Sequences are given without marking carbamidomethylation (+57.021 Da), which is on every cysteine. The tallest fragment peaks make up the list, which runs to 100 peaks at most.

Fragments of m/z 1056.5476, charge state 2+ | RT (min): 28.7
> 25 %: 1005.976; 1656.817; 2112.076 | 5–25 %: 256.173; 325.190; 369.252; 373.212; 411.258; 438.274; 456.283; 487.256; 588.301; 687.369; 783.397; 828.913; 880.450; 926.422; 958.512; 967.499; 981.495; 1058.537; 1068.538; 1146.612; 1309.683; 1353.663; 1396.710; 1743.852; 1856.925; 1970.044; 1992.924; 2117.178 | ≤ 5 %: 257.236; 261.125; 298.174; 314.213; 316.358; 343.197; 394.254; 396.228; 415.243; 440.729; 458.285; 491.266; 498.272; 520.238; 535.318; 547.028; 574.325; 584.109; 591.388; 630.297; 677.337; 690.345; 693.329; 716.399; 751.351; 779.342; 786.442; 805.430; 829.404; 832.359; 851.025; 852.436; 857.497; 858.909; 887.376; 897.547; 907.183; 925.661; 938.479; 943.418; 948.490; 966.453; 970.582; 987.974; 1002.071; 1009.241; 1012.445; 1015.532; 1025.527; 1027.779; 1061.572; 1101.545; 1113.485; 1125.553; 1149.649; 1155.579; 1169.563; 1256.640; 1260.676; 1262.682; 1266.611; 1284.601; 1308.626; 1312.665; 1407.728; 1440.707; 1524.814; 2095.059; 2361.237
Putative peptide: AALLSPYSYSTTAVVTNPKE [99%]
Theoretical neutral mass: 2111.0787 Da | Share of listed intensity explained: 34% | Protein's organism: Homo sapiens | Peptide ends: one end was not made by the enzyme | Stretches of unproven order: P6-Y7, S10-T11, T12-A13, P18-E20
Explained peaks: 369.252 -> b4, 373.212 -> y3, 438.274 -> b5-H2O, 456.283 -> b5, 487.256 -> y4, 535.318 -> b6-H2O, 588.301 -> y5, 687.369 -> y6, 690.345 -> y13-NH3++, 716.399 -> b7, 786.442 -> y7, 828.913 -> y15++, 948.490 -> b9-H2O, 958.512 -> y9, 1146.612 -> y11, 1308.626 -> b13-H2O, 1309.683 -> y12, 1396.710 -> y13, 1407.728 -> b14-H2O, 1524.814 -> b15, 1656.817 -> y15, 1743.852 -> y16, 1856.925 -> y17, 1970.044 -> y18

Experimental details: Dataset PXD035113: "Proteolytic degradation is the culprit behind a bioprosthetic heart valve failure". The origin of the sample is Homo sapiens. The study asks which factors drive structural valve deterioration of bioprosthetic heart valves fixed with ethylene glycol diglycidyl ether (EGDE) instead of glutaraldehyde. Proteomes of EGDE-treated bioprosthetic valves explanted because of structural valve deterioration were compared with native aortic valves excised for calcific aortic valve disease. enzyme=trypsin. Which instrument? maXis.